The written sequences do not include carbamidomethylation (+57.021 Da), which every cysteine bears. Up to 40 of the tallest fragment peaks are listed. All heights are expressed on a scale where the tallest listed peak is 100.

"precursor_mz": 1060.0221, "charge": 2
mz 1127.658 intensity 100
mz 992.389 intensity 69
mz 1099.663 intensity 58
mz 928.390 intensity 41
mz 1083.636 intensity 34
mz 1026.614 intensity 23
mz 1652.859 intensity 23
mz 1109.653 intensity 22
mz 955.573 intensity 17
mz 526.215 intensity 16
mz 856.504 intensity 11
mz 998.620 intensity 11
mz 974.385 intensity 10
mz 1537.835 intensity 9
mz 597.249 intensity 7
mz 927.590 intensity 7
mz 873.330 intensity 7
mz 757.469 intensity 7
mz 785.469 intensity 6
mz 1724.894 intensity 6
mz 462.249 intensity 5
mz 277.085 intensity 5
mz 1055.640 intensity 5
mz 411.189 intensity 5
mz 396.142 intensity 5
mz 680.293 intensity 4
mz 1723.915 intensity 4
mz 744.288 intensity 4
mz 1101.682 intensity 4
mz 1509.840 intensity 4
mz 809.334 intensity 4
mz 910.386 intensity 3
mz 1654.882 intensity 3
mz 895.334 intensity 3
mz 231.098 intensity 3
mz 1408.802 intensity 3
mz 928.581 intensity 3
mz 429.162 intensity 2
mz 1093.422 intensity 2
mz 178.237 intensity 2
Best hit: FASRPLIAVATPPSEDAM(ox)ET
Certainty: high
Share of listed intensity explained: 85%; Bonds covered: 11 of 19; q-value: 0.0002; Source protein: Periodic tryptophan protein 1 homolog (LOC113492936, A0A7E5VDU5); Species: Trichoplusia ni; Order taken from the database: F1-R4, P5-I7, P13-S14, M18-T20
Peak labels:
y3: 396.142
y8: 895.334
y9: 992.389
y10: 1093.422
b4: 462.249
b7: 785.469
b8: 856.504
b9: 955.573
b10: 1026.614
b11: 1127.658
b14: 1408.802
b15: 1537.835
b16: 1652.859
b17: 1723.915
y2-H2O: 231.098
y9-CH4SO: 928.390
y9-H2O: 974.385
b11-H2O: 1109.653
a7: 757.469
a10: 998.620
a11: 1099.663
a15: 1509.840
int(M(ox)E): 277.085
int(PPSE): 411.189
int(PSED): 429.162
int(PPSED): 526.215
int(PPSEDA): 597.249

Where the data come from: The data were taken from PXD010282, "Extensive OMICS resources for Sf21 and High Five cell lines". Organisms in this study: Spodoptera frugiperda and Trichoplusia ni. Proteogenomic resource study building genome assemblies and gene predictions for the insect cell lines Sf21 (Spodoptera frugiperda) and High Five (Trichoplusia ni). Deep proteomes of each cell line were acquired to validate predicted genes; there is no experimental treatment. Experimental condition: strain: High Five; material: cells; extract: tryptic peptides, high pH reversed-phase prefractionated; method: MaxQuant Andromeda peak list, HCD FTMS. Cleaved with trypsin. Fragment peaks have been charge-reduced to 1+ wherever their charge could be determined.